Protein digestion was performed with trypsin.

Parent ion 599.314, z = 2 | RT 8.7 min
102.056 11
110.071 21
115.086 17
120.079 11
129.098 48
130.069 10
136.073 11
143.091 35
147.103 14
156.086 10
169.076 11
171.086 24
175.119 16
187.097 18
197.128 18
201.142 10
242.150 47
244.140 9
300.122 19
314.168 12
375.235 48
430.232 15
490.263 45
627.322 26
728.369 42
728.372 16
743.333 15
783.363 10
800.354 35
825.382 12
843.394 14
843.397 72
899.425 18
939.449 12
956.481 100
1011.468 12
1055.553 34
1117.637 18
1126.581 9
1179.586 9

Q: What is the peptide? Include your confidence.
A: AAVLDTHN(+0.98)SLR (99%)

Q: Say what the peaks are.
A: 110.071 is imm(H); 115.086 is a2; 175.119 is y1; 242.150 is b3; 314.168 is y5++; 375.235 is y3; 490.263 is y4; 627.322 is y5; 728.369 is y6; 825.382 is y7-H2O; 843.397 is y7; 939.449 is y8-NH3; 956.481 is y8; 1055.553 is y9; 1126.581 is y10

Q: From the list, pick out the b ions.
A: b3.

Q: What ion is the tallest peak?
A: The peak at m/z 956.481 is y8: the last 8 residues (LDTHNSLR), charge 1+.